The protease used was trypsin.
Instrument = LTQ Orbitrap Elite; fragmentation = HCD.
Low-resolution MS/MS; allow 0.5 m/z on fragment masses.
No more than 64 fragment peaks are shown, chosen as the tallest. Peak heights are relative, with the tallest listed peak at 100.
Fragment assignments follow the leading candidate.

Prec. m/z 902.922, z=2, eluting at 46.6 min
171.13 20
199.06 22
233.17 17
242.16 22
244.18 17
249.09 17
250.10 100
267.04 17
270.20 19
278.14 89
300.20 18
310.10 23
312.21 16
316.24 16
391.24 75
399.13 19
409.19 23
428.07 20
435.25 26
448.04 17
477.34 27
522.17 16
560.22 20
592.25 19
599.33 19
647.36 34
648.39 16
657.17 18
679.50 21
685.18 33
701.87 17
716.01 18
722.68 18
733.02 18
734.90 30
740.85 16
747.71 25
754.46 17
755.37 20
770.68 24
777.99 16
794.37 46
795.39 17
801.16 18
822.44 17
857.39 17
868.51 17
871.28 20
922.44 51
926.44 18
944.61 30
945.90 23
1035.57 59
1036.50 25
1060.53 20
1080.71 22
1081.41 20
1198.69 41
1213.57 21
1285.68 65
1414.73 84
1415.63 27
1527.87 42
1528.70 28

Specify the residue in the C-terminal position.
K = lysine.

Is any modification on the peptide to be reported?
Negative.

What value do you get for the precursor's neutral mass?
1803.829 Da, which is the difference m/z − 1.00728 multiplied by 2.

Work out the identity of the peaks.
244.18 y2+, 560.22 y5+, 647.36 y6+, 794.37 y7+, 922.44 y8+, 1035.57 y9+, 1198.69 y10+, 1285.68 y11+, 1414.73 y12+, 1527.87 y13+, 278.14 b2+, 391.24 b3+, 250.10 a2+, 648.39 y6+ M+1, 795.39 y7+ M+1, 1036.50 y9+ M+1, 1415.63 y12+ M+1, 1528.70 y13+ M+1

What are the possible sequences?
1. NYIESYLQFSNDSPK (almost certain, 99%)